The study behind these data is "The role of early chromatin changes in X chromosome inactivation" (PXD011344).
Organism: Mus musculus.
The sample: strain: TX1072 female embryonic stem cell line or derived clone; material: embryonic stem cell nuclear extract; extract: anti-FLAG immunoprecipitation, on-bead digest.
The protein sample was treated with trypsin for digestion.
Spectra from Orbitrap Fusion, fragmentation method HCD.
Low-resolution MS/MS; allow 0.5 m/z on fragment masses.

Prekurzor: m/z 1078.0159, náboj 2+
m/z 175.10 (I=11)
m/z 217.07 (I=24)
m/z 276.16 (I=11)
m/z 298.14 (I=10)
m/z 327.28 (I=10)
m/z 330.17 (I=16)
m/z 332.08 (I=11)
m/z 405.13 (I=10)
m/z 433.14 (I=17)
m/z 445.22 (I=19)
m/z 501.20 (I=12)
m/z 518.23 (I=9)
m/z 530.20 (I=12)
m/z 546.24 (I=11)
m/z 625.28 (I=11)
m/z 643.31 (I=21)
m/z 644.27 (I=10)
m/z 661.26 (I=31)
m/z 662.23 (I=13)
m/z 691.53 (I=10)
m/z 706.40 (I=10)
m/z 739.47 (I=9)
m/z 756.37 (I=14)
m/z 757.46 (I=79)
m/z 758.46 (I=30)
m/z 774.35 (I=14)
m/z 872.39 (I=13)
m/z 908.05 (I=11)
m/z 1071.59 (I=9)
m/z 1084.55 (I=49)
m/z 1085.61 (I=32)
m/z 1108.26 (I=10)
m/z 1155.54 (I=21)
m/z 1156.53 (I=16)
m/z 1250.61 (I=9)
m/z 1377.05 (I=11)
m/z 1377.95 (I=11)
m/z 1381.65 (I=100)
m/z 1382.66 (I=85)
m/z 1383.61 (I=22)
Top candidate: SELCLDLPEAPDDPAALETR
P(correct): 0.99
Mods: none
Molecular formula: C91H147N23O35S
Theoretical neutral mass: 2154.0151 Da
Precursor error: +1.0 ppm
Bonds covered: 13 of 19
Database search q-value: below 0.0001
Protein match: KN motif and ankyrin repeat domain-containing protein 2 (Kank2, Q8BX02)
Residues the ladder does not order: S1-E2, P8-E9, P11-D12, P14-A16, L17-E18
Labelled peaks:
mz,ion
1381.65,y13
1382.66,y13 13C
757.46,y7
1084.55,y10
1085.61,y10 13C
661.26,b6
758.46,y7 13C
217.07,b2
643.31,y6-NH3 or b6-H2O
1155.54,y11
433.14,b4
330.17,b3
1156.53,y11 13C
756.37,b7-H2O
774.35,b7
662.23,b6 13C
872.39,y8
501.20,y4-NH3
546.24,b5
276.16,y2
175.10,y1
691.53,y13²⁺
405.13,y3 or a4
518.23,y4
1071.59,b10